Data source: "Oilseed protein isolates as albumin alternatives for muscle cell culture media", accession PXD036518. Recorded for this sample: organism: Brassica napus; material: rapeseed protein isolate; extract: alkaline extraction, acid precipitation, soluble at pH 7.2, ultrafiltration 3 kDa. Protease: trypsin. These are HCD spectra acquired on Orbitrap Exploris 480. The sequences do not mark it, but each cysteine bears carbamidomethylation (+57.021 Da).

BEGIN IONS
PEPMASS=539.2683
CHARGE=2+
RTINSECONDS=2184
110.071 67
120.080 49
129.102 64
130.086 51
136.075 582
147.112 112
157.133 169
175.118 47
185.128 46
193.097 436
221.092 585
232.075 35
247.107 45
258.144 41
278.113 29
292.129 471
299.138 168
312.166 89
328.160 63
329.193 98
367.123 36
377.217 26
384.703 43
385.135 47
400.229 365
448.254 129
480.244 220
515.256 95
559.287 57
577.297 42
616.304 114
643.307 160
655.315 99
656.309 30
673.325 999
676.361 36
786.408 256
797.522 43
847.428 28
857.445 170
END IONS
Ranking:
1) GYAIGTDAPGR	confident
Chemical formula: C46H72N14O16
Precursor mass error: -2.8 ppm
Matched intensity: 76%
Backbone bonds with an ion: 8 of 10
Order not shown by the fragments: G1-Y2, P9-G10
Fragment ions:
y1 175.12
y3 329.19
y4 400.23
y5 515.26
y6 616.30
y7 673.33
y8 786.41
y9 857.45
b2 221.09
b3 292.13
y3-17 312.17
y7-18 655.32
y7-18^2 328.16
y8-18^2 384.70
a2 193.10
int AI-28 157.13
int AI 185.13
Imm-Y 136.08